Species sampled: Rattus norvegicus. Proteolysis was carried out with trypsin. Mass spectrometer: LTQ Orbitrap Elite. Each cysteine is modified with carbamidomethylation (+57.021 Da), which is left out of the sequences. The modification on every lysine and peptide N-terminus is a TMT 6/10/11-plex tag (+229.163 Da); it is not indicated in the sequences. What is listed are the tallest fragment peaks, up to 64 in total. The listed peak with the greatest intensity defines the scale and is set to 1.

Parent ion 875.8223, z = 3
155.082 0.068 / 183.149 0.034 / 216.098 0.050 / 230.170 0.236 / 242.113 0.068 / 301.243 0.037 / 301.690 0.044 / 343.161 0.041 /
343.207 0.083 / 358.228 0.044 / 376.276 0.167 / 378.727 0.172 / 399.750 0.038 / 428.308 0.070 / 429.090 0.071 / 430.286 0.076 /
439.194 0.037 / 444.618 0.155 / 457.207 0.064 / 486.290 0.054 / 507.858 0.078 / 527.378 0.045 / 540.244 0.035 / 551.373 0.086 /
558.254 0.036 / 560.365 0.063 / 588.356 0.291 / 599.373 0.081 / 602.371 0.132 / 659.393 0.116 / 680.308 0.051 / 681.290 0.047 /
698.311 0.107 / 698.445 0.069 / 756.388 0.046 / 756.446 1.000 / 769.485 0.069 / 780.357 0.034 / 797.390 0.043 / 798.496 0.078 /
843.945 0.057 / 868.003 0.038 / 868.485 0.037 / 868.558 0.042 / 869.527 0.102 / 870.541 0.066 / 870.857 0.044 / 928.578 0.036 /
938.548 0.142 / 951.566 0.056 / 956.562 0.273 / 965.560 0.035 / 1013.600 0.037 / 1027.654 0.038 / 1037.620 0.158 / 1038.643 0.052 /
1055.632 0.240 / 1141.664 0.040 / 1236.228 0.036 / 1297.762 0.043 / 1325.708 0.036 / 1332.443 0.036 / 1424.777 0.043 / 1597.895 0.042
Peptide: TVGTPIASVPGSTNTGTVPGPEK
P(correct): 90%
Lower-ranked matches: TVGTPIASVPGSTNTTGVPGPEK 10%
Formula: C109[13C]8H195N27[15N]2O38; Matched intensity: 62%; Bonds covered: 10 of 22; From protein: 26S proteasome non-ATPase regulatory subunit 1 (Psmd1, O88761); Organism: Rattus norvegicus; Residues the ladder does not order: T1-V2, G3-T4, P5-I6, P10-V18, P21-E22
Peaks accounted for for the leading candidate: 155.082: internal PG, 216.098: internal TN, 230.170: tag ion, 242.113: internal PGS, 301.690: y3++, 343.161: internal PGST, 376.276: y1, 378.727: y5++, 430.286: b2, 457.207: internal PGSTN, 558.254: internal PGSTNT, 560.365: a4, 588.356: b4, 602.371: y3, 659.393: y4, 756.446: y5, 798.496: b6, 869.527: b7, 938.548: b8-H2O, 956.562: b8, 1037.620: b9-H2O, 1055.632: b9